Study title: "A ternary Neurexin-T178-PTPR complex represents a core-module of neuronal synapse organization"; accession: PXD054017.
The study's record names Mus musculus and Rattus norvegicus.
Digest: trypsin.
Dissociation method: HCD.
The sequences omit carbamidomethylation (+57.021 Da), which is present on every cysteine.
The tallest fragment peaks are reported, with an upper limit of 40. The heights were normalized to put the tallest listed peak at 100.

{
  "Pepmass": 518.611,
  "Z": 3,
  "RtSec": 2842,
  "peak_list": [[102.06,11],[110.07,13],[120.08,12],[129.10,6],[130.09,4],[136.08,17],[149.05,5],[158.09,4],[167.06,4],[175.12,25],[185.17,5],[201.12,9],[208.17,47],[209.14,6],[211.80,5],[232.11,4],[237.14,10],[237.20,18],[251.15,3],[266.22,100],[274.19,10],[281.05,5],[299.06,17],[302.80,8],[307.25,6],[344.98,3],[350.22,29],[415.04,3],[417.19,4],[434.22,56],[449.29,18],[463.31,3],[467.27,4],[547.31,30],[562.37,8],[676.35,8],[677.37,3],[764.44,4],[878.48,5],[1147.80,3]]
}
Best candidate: VIHVLSDNELCVR 99%
Mods: only the fixed ones
Explained intensity: 48%
Bond coverage: 9 of 12
Stretches of unproven order: V1-H3, S6-D7
Interpreted peaks: 102.06 immonium E, 110.07 immonium H, 158.09 y1-NH3, 175.12 y1, 185.17 a2, 201.12 internal LS, 209.14 internal HV-CO, 237.14 internal HV, 251.15 internal IH, 274.19 y2, 350.22 b3, 417.19 y3-NH3, 434.22 y3, 449.29 b4, 547.31 y4, 562.37 b5, 676.35 y5, 764.44 b7, 878.48 b8